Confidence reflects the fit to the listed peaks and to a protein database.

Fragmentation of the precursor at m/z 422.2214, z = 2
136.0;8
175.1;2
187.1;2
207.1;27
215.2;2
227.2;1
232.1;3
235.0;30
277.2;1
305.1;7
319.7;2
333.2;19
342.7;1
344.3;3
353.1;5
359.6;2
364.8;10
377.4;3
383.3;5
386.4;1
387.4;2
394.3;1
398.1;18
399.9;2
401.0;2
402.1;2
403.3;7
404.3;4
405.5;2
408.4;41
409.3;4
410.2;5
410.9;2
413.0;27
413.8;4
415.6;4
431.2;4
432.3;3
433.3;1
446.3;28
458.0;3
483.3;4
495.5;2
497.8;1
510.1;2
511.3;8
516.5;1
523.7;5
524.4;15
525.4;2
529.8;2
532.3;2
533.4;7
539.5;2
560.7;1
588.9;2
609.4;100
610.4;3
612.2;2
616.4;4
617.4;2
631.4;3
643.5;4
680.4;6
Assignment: YAYITGR
Match confidence: very high
Also possible: none in contention
Molecular formula: C39H58N10O11
Precursor mass error: -0.5 ppm
Explained intensity: 53%
Cleavages seen: 6 of 6
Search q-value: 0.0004
Neutral mass: 842.428 Da
Peak assignments:
y(1): 175.1
a(2): 207.1
y(2): 232.1
b(2): 235.0
y(5)++: 305.1
y(3): 333.2
b(3): 398.1
y(4): 446.3
a(4): 483.3
b(4): 511.3
y(5): 609.4
y(5) 13C: 610.4
y(6): 680.4

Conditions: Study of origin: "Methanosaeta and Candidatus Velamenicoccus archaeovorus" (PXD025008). The sample: run type: fraction series; organism: Methanosaeta and Candidatus Velamenicoccus archaeovorus (enrichment culture); material: cells; medium: methanogenic medium with limonene as carbon source; fraction: gel slice 10. Digestion was done with trypsin. Acquisition details: instrument LTQ Orbitrap Velos, fragmentation CID. Fragment m/z values are accurate only to about 0.5.